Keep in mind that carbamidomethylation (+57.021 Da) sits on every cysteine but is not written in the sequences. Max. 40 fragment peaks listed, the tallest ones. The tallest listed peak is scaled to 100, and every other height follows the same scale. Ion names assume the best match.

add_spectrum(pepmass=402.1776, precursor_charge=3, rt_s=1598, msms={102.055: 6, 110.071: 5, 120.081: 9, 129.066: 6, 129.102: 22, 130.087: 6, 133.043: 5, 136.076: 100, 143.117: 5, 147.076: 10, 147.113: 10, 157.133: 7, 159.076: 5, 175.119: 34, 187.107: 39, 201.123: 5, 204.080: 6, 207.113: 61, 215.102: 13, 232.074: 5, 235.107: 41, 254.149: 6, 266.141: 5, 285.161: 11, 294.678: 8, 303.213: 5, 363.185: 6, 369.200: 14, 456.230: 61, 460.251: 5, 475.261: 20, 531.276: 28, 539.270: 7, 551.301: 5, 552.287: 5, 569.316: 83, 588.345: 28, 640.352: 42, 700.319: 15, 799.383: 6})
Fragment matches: 175.119 [y1 +R], 700.319 [y5], 799.383 [y6 +V], 147.076 [a2], 102.055 [immonium E], 110.071 [immonium H], 133.043 [immonium C(cam)]
Shortlist: {"SSCAVMEQHR": "90%"}
Modified residues: only the fixed ones
Molecular formula: C46H77N17O17S2
Calculated monoisotopic mass: 1203.5125 Da
Precursor error: -1.2 ppm
Cleavages seen: 3 of 9
Protein's organism: Mus musculus
Observed mass: 1203.511 Da

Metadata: Organism: Mus musculus. Enzyme used for proteolysis: trypsin.